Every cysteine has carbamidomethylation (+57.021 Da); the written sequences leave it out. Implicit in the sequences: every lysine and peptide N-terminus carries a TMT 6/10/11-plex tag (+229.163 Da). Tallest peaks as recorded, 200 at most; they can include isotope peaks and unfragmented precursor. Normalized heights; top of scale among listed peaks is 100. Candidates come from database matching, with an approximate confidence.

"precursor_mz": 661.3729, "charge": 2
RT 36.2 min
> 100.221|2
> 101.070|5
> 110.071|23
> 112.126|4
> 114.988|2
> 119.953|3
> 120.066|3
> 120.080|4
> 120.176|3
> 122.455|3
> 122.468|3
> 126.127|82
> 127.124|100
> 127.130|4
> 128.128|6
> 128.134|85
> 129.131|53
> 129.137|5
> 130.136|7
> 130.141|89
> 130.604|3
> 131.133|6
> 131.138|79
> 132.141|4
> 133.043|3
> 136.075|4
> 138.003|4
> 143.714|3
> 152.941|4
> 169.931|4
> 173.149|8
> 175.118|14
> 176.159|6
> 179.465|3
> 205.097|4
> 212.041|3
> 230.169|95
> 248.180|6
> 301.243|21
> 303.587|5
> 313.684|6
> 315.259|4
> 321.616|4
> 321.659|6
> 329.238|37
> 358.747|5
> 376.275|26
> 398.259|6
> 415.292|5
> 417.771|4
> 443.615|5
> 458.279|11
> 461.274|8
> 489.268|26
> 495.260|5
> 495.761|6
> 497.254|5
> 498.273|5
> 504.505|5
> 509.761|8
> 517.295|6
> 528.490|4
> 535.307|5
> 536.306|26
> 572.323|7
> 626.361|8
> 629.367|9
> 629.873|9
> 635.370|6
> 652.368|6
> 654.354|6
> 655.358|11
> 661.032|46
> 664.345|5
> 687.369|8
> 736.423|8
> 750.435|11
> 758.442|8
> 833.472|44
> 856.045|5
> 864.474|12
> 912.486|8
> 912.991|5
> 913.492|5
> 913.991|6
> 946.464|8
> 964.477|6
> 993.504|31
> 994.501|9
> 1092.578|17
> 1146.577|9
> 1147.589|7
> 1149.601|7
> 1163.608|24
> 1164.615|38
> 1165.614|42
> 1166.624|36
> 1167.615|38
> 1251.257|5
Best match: VCPTVCK [99%]
Elemental formula: C51[13C]8H102N12[15N]2O15S2; Precursor mass error: +1.0 ppm; Intensity explained: 59%; Bonds covered: 6 of 6; Precursor neutral mass: 1320.731 Da
Annotation: 126.127 tag reporter | 127.124 tag reporter | 127.130 tag reporter | 128.128 tag reporter | 128.134 tag reporter | 129.131 tag reporter | 129.137 tag reporter | 130.136 tag reporter | 130.141 tag reporter | 131.133 tag reporter | 131.138 tag reporter | 132.141 tag reporter isotope | 133.043 immonium C(cam) | 230.169 tag ion | 301.243 a1 | 329.238 b1 | 376.275 y1 | 461.274 a2 | 489.268 b2 | 497.254 y6 2+ | 536.306 y2 | 635.370 y3 | 652.368 precursor-H2O 2+ | 687.369 b4 | 736.423 y4 | 833.472 y5 | 946.464 b6 | 993.504 y6 | 994.501 y6 isotope

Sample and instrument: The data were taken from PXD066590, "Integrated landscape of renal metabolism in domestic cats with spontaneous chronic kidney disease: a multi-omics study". Taxonomy: Felis catus. Recorded for this sample: material: kidney cortex. For digestion, trypsin was used. Instrument: Orbitrap Fusion Lumos.